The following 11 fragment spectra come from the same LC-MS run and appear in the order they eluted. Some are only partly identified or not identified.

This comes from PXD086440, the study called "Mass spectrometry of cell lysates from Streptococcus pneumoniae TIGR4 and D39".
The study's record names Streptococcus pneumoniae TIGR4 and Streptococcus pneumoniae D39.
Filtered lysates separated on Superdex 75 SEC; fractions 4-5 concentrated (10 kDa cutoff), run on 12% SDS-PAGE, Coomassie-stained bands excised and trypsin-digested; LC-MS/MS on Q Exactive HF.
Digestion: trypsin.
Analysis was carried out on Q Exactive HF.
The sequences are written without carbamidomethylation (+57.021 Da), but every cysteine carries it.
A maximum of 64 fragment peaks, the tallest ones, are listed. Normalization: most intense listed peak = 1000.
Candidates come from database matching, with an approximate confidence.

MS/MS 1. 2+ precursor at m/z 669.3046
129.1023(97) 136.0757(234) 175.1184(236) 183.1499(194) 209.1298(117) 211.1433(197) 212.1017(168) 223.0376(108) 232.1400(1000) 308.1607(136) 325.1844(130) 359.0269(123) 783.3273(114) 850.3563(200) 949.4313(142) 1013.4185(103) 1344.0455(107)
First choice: NPIVMM(+15.99)MDSGAR 40%; or NPIVM(+15.99)MMDSGAR 25%; or NPIVMMM(+15.99)DSGAR 25%
Positional isomers that this scan does not fully resolve.
Peak annotations (best match):
175.1184  y1
212.1017  b2
308.1607  b3-NH3
325.1844  b3
850.3563  y8-CH4SO
1013.4185  y9

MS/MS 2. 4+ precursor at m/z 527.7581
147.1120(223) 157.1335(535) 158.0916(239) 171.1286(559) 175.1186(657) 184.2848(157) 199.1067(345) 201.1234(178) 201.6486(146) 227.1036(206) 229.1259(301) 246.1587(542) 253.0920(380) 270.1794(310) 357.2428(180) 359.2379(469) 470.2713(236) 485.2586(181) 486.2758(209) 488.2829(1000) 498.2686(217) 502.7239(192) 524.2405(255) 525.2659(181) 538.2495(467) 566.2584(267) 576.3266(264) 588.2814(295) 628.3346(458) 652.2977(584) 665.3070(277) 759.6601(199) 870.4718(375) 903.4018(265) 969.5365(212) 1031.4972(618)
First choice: AIDHEVEGSHVEIGM(+15.99)ELAR 90%
Peak annotations:
157.1335  a2
158.0916  y1-NH3
175.1186  y1
229.1259  y2-NH3
246.1587  y2
253.0920  internal-DH
359.2379  y3
470.2713  y4-H2O
488.2829  y4
538.2495  b10++
566.2584  b5
652.2977  b12++
870.4718  y8-CH4SO
969.5365  y9-CH4SO

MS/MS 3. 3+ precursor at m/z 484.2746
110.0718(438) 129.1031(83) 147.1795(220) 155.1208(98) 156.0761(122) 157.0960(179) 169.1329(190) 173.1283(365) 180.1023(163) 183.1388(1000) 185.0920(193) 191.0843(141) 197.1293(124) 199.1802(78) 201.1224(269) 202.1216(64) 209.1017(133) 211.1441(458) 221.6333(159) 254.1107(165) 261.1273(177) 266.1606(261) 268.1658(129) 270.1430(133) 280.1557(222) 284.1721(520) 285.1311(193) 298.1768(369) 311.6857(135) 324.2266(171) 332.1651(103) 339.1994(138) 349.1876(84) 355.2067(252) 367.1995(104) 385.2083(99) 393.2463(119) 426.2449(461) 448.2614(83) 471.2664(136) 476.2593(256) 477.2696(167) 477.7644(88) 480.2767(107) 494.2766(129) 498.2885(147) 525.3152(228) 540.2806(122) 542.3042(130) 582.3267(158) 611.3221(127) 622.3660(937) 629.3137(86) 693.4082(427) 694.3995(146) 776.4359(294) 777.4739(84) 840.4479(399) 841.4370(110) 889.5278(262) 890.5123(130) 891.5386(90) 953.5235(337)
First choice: LSSPIIM(+15.99)APVAAHK 99%
Peak annotations:
110.0718  Imm-H
129.1031  y1-H2O
157.0960  internal-SP-CO
169.1329  internal-PV-CO
173.1283  a2
185.0920  internal-SP
197.1293  internal-PV
201.1224  b2
209.1017  internal-AH
211.1441  internal-PI
261.1273  internal-IM(+15.99)
266.1606  y2-H2O
268.1658  internal-APV
270.1430  b3-H2O
284.1721  y2
298.1768  internal-SPI
311.6857  y6++
324.2266  internal-PII
332.1651  internal-IM(+15.99)A
339.1994  internal-APVA
355.2067  y3
367.1995  b4-H2O
385.2083  b4
426.2449  y4
471.2664  internal-PIIM(+15.99)
476.2593  internal-PVAAH
477.2696  y9++
480.2767  b5-H2O
498.2885  b5
525.3152  y5
542.3042  internal-PIIM(+15.99)A
582.3267  y11++
622.3660  y6
693.4082  y7
776.4359  y8-CH4SO
840.4479  y8
889.5278  y9-CH4SO
953.5235  y9

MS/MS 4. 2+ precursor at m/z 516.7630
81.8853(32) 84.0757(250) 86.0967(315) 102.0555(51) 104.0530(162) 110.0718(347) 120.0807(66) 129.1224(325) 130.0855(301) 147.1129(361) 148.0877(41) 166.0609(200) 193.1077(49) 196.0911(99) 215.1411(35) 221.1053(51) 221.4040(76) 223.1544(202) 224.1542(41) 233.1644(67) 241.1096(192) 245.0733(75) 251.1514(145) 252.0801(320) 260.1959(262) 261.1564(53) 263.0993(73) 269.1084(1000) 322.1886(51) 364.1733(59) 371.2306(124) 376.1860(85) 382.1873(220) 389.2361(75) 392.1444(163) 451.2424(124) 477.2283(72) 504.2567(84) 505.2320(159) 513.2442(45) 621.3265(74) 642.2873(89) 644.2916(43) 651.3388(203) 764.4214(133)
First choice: MHIFDELK 99%
Peak annotations:
86.0967  Imm-L/I
102.0555  Imm-E
104.0530  Imm-M
110.0718  Imm-H
120.0807  Imm-F
130.0855  y1-NH3
147.1129  y1
223.1544  internal-HI-CO
241.1096  a2
251.1514  internal-HI
260.1959  y2
269.1084  b2
364.1733  b3-H2O
371.2306  y3-H2O
376.1860  internal-IFD
382.1873  b3
389.2361  y3
392.1444  internal-FDE
451.2424  y7++
504.2567  y4
505.2320  internal-IFDE
513.2442  internal-HIFD
644.2916  b5
651.3388  y5
764.4214  y6

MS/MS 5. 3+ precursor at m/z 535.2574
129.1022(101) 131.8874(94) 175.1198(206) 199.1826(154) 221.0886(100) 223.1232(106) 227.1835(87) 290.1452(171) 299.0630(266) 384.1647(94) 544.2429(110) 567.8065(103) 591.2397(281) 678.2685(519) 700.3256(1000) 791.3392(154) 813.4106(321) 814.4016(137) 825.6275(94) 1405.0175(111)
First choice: DRELADIISGEDDR 90%
Peak annotations:
175.1198  y1
290.1452  y2
591.2397  y5
678.2685  y6
700.3256  b6
813.4106  b7

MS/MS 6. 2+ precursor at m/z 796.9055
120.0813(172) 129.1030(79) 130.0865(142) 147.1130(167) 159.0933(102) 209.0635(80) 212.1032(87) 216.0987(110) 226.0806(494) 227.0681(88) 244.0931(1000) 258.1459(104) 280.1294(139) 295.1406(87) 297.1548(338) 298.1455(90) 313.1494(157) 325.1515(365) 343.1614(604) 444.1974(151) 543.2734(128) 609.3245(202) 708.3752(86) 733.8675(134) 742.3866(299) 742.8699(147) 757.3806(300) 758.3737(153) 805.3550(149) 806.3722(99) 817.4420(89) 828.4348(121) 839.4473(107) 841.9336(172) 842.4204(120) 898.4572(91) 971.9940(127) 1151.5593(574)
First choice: ENVVPNTMVFDSIK 90%
Peak annotations:
120.0813  Imm-F
129.1030  y1-H2O
130.0865  y1-NH3
147.1130  y1
212.1032  internal-PN
216.0987  a2
226.0806  b2-H2O
227.0681  b2-NH3
244.0931  b2
295.1406  internal-PNT-H2O
313.1494  internal-PNT
325.1515  b3-H2O
343.1614  b3
609.3245  y5

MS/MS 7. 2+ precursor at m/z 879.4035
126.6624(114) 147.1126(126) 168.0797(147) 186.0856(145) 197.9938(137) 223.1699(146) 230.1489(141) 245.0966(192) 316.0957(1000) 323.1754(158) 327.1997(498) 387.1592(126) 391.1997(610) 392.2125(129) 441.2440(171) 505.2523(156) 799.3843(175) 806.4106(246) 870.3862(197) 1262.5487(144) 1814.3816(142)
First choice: QGM(+15.99)VNDLNAFFNPM(+15.99)K 90%
Peak annotations:
147.1126  y1
168.0797  b2-H2O
186.0856  b2
230.1489  y2-CH4SO
245.0966  internal-PM(+15.99)
316.0957  b3-NH3
327.1997  y3-CH4SO
391.1997  y3
441.2440  y4-CH4SO
505.2523  y4
799.3843  y6
870.3862  p-H2O++

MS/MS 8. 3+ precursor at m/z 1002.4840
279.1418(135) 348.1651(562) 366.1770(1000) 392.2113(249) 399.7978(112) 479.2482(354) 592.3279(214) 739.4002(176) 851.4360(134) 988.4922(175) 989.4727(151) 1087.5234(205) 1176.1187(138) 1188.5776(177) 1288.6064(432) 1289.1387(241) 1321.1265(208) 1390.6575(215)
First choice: DIHPEYRPVVFM(+15.99)DTTTGYQFLSGSTK 90%
Peak annotations:
348.1651  b3-H2O
366.1770  b3
392.2113  y4
479.2482  y5
592.3279  y6
739.4002  y7
1087.5234  y10
1188.5776  y11
1390.6575  y13

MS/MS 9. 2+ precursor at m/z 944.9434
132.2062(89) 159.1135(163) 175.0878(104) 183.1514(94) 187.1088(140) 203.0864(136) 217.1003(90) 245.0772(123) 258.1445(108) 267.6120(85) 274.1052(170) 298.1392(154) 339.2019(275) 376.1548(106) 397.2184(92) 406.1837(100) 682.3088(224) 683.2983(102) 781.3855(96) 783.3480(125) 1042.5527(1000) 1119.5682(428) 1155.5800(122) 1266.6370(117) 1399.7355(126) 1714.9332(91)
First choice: MATGDFFPLQVNYEEK 90%
Peak annotations:
175.0878  a2
203.0864  b2
258.1445  y2-H2O
274.1052  internal-TGD
339.2019  internal-PLQ
682.3088  y5
781.3855  y6
1119.5682  y9
1266.6370  y10

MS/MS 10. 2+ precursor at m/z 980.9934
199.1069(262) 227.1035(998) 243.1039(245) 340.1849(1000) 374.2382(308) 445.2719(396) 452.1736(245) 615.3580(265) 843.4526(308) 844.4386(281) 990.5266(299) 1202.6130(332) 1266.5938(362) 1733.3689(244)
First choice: GANPELIEM(+15.99)FNNGLANLK 90%
Peak annotations:
243.1039  b3
340.1849  internal-PEL
374.2382  y3
445.2719  y4
452.1736  b5-NH3
843.4526  y8
990.5266  y9
1266.5938  y11

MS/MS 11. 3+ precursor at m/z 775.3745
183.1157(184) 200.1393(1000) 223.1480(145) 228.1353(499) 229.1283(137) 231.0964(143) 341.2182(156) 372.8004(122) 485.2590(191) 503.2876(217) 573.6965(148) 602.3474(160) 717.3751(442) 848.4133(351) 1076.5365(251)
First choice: NLLTEFNSNNTDLMDVEQVK 90%
Peak annotations:
200.1393  a2
228.1353  b2
231.0964  internal-TE
341.2182  b3
503.2876  y4
602.3474  y5
717.3751  y6
848.4133  y7
1076.5365  y9